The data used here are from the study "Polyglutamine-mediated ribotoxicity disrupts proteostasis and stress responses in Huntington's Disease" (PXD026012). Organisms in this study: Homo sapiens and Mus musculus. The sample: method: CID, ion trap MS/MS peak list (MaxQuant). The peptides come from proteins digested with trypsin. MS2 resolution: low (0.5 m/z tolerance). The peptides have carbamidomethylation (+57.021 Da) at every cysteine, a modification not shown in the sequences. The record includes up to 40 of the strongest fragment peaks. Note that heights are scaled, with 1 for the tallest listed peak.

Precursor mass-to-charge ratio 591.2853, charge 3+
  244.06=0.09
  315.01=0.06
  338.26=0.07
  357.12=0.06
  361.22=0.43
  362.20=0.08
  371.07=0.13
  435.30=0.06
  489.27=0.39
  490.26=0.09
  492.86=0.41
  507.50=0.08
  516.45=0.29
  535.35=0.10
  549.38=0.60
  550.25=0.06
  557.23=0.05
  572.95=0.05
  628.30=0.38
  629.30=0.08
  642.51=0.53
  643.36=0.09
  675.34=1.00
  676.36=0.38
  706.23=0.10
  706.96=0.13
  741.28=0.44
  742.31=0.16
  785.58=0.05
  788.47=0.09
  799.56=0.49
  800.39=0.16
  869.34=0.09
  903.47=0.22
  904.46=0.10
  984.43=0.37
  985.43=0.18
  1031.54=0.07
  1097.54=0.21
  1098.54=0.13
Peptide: MDLQAAGAQAQGAAEPSR, probability 60%; another sequence or form, probability 40%
Peak labels:
244.06	y(2)-H2O
642.51	b(14)++ or y(14)++
706.96	y(15)++
741.28	b(8)-NH3
742.31	b(8)-NH3 13C
799.56	b(17)++
869.34	y(9)-NH3 or b(9)-NH3